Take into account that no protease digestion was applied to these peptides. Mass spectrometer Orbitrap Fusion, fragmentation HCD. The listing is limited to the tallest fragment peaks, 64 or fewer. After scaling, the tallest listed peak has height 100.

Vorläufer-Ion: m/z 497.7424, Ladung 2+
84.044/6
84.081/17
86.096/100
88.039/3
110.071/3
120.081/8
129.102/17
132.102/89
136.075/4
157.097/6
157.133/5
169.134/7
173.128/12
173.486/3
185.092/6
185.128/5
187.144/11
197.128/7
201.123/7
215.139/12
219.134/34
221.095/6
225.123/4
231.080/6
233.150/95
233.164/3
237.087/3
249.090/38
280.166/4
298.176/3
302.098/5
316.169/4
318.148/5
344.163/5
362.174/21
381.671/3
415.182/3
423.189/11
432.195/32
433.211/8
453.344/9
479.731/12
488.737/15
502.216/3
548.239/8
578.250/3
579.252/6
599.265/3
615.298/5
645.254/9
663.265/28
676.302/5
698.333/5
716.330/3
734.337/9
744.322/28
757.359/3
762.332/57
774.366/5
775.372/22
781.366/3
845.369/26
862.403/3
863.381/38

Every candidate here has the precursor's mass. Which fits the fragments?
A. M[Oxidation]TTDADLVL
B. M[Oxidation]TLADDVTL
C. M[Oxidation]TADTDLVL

Selected: B, M[Oxidation]TLADDVTL. b and y ions that find a matching peak: 3 for A, 9 for B and 3 for C.

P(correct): 99%
Peak assignments:
* 86.096 = immonium L/I
* 88.039 = immonium D
* 132.102 = y1
* 157.133 = int(LA-CO)
* 173.128 = int(VT-CO)
* 185.092 = b2-CH4SO
* 185.128 = int(LA)
* 201.123 = int(VT)
* 215.139 = y2-H2O
* 221.095 = a2
* 231.080 = b2-H2O
* 233.150 = y2
* 249.090 = b2
* 298.176 = b3-CH4SO
* 302.098 = int(ADD)
* 344.163 = b3-H2O
* 362.174 = b3
* 415.182 = int(LADD)
* 433.211 = b4
* 488.737 = p-H2O++
* 548.239 = b5
* 599.265 = b6-CH4SO
* 615.298 = y6-H2O
* 645.254 = b6-H2O
* 663.265 = b6
* 698.333 = b7-CH4SO
* 734.337 = a7
* 744.322 = b7-H2O
* 762.332 = b7
* 845.369 = b8-H2O
* 863.381 = b8